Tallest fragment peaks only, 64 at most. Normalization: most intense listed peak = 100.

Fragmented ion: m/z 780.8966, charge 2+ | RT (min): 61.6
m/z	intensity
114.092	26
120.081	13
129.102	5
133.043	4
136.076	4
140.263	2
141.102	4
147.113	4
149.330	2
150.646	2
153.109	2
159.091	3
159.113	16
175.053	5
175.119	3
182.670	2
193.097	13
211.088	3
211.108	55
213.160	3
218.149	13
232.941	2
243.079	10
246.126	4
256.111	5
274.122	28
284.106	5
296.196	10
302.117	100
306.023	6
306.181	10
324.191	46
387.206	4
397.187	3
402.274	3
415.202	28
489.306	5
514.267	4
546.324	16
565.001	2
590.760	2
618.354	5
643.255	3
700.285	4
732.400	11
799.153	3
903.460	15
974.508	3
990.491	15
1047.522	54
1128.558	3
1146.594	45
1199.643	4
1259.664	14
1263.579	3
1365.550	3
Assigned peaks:
- y1, 147.11
- y2, 218.15
- y4, 402.27
- y5, 489.31
- y6, 546.32
- y7, 732.40
- y9, 903.46
- y10, 990.49
- y11, 1047.52
- y12, 1146.59
- y13, 1259.66
- b2, 302.12
- b3, 415.20
- b4, 514.27
- y1-H2O, 129.10
- y12-H2O, 1128.56
- b2-H2O, 284.11
- b3-H2O, 397.19
- a1, 114.09
- a2, 274.12
- a3, 387.21
- int. IV, 213.16
- imm(C(cam)), 133.04
- imm(W), 159.09
Peptide candidates:
1. [+42.0106]-VC[+57.0215]IVGSGNWGSAIAK | likely

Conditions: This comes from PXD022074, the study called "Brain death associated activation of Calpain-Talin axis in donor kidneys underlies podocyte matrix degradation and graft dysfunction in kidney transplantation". Source species: Homo sapiens. Sample details: run type: fraction series; material: kidney cortex biopsy, pooled; fraction: gel slice 16. The peptides come from proteins digested with trypsin. Source instrument: Q Exactive HF.